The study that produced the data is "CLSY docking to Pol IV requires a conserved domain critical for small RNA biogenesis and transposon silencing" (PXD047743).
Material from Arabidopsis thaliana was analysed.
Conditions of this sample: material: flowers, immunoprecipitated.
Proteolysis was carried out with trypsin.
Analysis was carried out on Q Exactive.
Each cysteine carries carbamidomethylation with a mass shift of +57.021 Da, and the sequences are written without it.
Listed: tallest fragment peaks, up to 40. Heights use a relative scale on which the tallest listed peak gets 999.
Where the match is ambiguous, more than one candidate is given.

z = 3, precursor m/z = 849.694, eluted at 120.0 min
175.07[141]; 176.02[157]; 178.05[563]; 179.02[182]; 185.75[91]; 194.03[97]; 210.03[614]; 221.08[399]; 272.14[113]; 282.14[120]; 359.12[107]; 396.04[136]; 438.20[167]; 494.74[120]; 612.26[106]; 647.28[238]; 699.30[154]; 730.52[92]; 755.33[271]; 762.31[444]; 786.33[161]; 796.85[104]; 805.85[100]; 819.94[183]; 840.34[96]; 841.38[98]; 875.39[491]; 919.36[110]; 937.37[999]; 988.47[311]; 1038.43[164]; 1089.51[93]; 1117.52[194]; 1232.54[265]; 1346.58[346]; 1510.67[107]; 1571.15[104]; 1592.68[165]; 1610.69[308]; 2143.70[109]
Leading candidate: RDPYDDLLEDNYTPPSSSSSSSD - 99%
Mods: none | Chemical formula: C105H155N27O47 | Calculated monoisotopic mass: 2546.0569 Da | Intensity explained: 64% | Backbone bonds with an ion: 11 of 22 | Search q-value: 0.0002 | Organism: Arabidopsis thaliana | Residues whose order the peaks leave open: R1-D2, P3-D5, P14-S21, S22-D23
Marked peaks: 221.08 y2 +SD | 937.37 y10 | 1038.43 y11 +T | 272.14 b2 +RD | 647.28 b5 +PYD | 762.31 b6 +D | 875.39 b7 +L | 438.20 b7++ | 988.47 b8 +L | 494.74 b8++ | 1117.52 b9 +E | 1232.54 b10 +D | 1346.58 b11 +N | 755.33 b12++ +Y | 1610.69 b13 +T | 805.85 b13++ | 919.36 y10-H2O | 1592.68 b13-H2O | 796.85 b13-H2O++ | 175.07 internal-SS | 282.14 internal-PPS | 359.12 internal-EDN